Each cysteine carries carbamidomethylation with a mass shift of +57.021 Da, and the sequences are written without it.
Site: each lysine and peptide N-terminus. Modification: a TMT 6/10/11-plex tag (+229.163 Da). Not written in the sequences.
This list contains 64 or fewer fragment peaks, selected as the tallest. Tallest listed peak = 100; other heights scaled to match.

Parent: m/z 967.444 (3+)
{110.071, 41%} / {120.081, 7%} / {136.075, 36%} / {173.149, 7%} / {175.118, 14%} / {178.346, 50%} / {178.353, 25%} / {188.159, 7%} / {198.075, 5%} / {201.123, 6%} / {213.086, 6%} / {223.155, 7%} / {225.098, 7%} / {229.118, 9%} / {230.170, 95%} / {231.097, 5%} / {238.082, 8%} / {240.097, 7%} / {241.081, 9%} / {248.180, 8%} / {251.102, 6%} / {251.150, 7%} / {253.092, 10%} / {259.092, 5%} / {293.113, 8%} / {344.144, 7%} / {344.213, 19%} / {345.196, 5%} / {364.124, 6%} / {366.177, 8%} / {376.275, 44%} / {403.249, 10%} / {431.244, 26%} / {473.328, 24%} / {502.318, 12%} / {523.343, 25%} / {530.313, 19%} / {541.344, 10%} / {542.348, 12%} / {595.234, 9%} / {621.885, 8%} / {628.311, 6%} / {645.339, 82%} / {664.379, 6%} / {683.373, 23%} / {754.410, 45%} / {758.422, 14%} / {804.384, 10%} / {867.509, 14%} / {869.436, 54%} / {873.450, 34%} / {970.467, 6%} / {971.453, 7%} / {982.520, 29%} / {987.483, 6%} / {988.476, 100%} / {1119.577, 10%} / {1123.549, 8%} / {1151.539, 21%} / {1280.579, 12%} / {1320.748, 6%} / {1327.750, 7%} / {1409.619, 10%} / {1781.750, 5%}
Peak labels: 988.476 -> b7+ | 230.170 -> cleaved tag | 645.339 -> b4+ | 869.436 -> y5+ | 754.410 -> y4+ | 376.275 -> y1+ | 110.071 -> imm(H) | 136.075 -> imm(Y) | 873.450 -> b6+ | 982.520 -> y6+ | 431.244 -> b2+ | 523.343 -> y2+ | 683.373 -> y3+ | 1151.539 -> b8+ | 530.313 -> b3+ | 344.213 -> b1+ | 758.422 -> b5+ | 1280.579 -> b9+ | 502.318 -> a3+ | 1409.619 -> b10+ | 253.092 -> internal DH | 1119.577 -> y7+ | 403.249 -> a2+ | 241.081 -> internal EE-H2O | 229.118 -> internal DL | 293.113 -> internal YE | 366.177 -> internal DHL | 1123.549 -> a8+ | 120.081 -> imm(F) | 251.150 -> internal HL | 971.453 -> b7-NH3+ | 223.155 -> internal HL-CO | 225.098 -> internal DH-CO | 344.144 -> internal DLD | 628.311 -> b4-NH3+ | 201.123 -> internal DL-CO | 970.467 -> b7-H2O+ | 1781.750 -> b13+ | 259.092 -> internal EE | 231.097 -> internal EE-CO
Potential peptides:
1. NSVDLDDYEEEQDHLDACFK	99%
PTMs: only the fixed ones | Molecular formula: C118[13C]8H188N28[15N]2O46S | Matched intensity: 77% | Backbone bonds with an ion: 17 of 19 | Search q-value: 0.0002 | Protein match: Lysine-specific demethylase PHF2 (PHF2, O75151) | Protein positions: 852-871 | Taxon: Homo sapiens | Measured neutral mass: 2899.310 Da | Order not shown by the fragments: E11-D13

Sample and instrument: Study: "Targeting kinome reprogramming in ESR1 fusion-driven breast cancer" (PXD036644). The study's record names Homo sapiens and Mus musculus. Conditions of this sample: material: patient-derived xenograft tumor; clinical group: ER-positive breast cancer; fraction: 05. The protease used was trypsin. The instrument was LTQ Orbitrap, and the fragmentation method was HCD.